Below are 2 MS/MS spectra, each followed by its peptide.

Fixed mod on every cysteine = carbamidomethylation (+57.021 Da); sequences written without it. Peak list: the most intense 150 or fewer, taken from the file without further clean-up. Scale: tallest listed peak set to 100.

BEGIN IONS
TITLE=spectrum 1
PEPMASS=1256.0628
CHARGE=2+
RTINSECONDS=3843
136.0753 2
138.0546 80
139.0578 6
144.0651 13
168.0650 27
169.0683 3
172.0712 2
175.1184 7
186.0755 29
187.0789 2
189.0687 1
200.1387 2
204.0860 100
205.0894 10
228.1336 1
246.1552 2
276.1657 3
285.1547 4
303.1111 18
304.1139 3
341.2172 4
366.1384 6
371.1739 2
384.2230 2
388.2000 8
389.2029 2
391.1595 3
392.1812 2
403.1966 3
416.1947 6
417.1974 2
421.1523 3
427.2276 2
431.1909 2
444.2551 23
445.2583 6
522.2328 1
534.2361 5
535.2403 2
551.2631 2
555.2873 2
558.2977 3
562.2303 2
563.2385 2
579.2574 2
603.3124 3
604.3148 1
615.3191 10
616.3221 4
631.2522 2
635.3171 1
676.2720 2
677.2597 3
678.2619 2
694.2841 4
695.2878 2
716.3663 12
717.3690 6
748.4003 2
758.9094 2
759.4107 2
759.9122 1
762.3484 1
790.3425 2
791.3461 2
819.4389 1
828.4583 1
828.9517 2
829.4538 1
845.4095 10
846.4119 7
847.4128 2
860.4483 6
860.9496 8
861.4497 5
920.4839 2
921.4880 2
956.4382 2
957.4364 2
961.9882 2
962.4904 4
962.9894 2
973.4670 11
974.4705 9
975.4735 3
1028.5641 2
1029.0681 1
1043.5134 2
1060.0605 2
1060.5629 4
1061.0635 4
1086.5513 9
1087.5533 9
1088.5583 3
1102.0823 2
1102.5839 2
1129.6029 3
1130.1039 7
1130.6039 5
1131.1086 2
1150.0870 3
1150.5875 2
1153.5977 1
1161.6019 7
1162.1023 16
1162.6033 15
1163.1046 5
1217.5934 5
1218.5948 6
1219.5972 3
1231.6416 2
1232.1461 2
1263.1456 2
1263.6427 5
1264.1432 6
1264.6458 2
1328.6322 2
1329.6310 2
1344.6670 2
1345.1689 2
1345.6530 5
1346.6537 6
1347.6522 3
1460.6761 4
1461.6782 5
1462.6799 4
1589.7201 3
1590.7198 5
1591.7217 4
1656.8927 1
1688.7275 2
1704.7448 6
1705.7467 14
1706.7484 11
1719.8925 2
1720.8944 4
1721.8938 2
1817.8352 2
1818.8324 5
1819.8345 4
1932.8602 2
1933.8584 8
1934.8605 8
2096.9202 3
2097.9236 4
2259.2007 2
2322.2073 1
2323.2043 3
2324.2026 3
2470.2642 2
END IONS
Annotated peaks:
175.1184: y1
276.1657: y2
444.2551: y4
558.2977: y5
615.3191: y6
716.3663: y7
845.4095: y8
973.4670: y9
1086.5513: y10
1217.5934: y11
1345.6530: y12
1460.6761: y13
1589.7201: y14
1704.7448: y15
1817.8352: y16
1932.8602: y17
189.0687: b2
303.1111: b3
416.1947: b4
579.2574: b5
694.2841: b6
427.2276: y4-NH3
956.4382: y9-NH3
1328.6322: y12-NH3
562.2303: b5-NH3
676.2720: b6-H2O
677.2597: b6-NH3
790.3425: b7-NH3
388.2000: a4
551.2631: a5
285.1547: int. GNL
392.1812: int. LYD
136.0753: imm Y
304.1139: b3+i
389.2029: a4+i
417.1974: b4+i
445.2583: y4+i
616.3221: y6+i
678.2619: b6-NH3+i
695.2878: b6+i
717.3690: y7+i
791.3461: b7-NH3+i
846.4119: y8+i
847.4128: y8+2i
957.4364: y9-NH3+i
974.4705: y9+i
975.4735: y9+2i
1087.5533: y10+i
1088.5583: y10+2i
1218.5948: y11+i
1219.5972: y11+2i
1329.6310: y12-NH3+i
1346.6537: y12+i
1347.6522: y12+2i
1461.6782: y13+i
1462.6799: y13+2i
Call: MGNLYDIDEDQMLQETGNPATR, probability 0.99
Error: +2.3 ppm | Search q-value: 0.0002 | Species: Mus musculus

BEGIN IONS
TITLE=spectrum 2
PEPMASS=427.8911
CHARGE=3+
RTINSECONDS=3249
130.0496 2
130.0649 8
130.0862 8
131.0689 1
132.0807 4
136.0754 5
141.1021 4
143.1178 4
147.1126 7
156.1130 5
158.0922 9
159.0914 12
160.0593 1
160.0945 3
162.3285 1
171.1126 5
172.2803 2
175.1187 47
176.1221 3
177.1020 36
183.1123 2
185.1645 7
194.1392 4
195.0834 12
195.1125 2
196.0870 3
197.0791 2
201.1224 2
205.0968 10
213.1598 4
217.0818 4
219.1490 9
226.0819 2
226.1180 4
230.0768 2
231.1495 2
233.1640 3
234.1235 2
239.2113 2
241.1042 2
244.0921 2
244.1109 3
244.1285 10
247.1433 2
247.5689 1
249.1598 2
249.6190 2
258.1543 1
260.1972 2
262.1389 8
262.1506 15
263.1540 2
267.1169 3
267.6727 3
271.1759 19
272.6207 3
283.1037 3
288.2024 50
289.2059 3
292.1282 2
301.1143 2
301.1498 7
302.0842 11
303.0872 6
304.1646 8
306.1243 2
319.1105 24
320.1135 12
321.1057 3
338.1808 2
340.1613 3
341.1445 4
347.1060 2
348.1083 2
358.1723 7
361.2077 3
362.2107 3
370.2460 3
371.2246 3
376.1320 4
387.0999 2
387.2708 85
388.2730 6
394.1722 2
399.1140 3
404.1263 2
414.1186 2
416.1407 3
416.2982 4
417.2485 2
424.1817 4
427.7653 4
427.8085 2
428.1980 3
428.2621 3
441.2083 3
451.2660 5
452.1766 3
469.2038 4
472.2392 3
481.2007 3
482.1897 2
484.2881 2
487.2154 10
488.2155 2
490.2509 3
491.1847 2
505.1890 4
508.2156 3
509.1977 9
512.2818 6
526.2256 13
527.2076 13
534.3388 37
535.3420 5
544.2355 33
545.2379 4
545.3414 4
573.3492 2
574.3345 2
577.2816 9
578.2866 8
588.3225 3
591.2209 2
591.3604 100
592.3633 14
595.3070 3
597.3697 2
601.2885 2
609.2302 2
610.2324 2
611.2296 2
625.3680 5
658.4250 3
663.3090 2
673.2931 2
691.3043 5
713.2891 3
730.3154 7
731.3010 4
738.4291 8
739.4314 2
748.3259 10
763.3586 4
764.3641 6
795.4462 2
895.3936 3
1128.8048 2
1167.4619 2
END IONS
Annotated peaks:
175.1187: y1
288.2024: y2
387.2708: y3
194.1392: y3²⁺
534.3388: y4
267.6727: y4²⁺
591.3604: y5
738.4291: y6
795.4462: y7
577.2816: y10²⁺
244.1285: b2
358.1723: b3
487.2154: b4
244.1109: b4²⁺
544.2355: b5
272.6207: b5²⁺
691.3043: b6
748.3259: b7
895.3936: b8
158.0922: y1-NH3
271.1759: y2-NH3
370.2460: y3-NH3
574.3345: y5-NH3
361.2077: y6-NH3²⁺
226.1180: b2-H2O
340.1613: b3-H2O
341.1445: b3-NH3
469.2038: b4-H2O
526.2256: b5-H2O
527.2076: b5-NH3
673.2931: b6-H2O
730.3154: b7-H2O
731.3010: b7-NH3
663.3090: a6
177.1020: int. GF-CO
185.1645: int. VL-CO
205.0968: int. GF
213.1598: int. VL
219.1490: int. FV-CO
226.0819: int. NE-H2O
230.0768: int. DN
244.0921: int. NE
247.1433: int. FV
283.1037: int. NEG-H2O
301.1143: int. NEG
304.1646: int. GFV
416.1407: int. DNEG
417.2485: int. GFVL
176.1221: y1+i
289.2059: y2+i
388.2730: y3+i
488.2155: b4+i
535.3420: y4+i
545.2379: b5+i
592.3633: y5+i
739.4314: y6+i
Call: KDNEGFGFVLR, probability 0.99
Error: +0.1 ppm | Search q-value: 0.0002 | Species: Mus musculus

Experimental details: Organism of origin: Mus musculus. Sample details: genotype: PSD95-GFP knock-in, Cre in CaMKII excitatory neurons; neuron type: excitatory; extract: GFP nanobody pull-down of PSD95 complexes. Cleavage enzyme: trypsin. Instrument: LTQ; fragmentation: HCD.